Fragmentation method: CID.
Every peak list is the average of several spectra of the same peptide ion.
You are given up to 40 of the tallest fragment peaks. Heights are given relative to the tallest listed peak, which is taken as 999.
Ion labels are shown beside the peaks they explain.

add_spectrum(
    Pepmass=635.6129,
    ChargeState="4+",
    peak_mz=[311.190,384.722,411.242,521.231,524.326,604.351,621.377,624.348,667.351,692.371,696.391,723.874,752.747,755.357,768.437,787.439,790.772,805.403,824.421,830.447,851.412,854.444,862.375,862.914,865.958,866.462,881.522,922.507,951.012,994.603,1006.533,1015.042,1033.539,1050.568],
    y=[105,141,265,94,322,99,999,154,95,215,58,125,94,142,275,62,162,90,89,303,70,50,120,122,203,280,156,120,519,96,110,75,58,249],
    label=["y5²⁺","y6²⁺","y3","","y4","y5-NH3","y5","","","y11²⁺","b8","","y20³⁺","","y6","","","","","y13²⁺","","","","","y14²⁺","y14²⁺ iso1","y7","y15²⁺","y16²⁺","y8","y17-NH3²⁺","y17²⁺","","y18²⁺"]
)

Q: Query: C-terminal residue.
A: R = arginine.

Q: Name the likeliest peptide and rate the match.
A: VALGVAQGLAYLHHDLLFPIVHR
ID confidence: almost certain
Also possible: n/a

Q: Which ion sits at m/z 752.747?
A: m/z 752.747 is identified as y20³⁺, representing the last 20 residues (GVAQGLAYLHHDLLFPIVHR), charge 3+.

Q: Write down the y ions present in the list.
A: y3, y4, y5, y6, y7, y8, y11, y13, y14, y15, y16, y17, y18 and y20.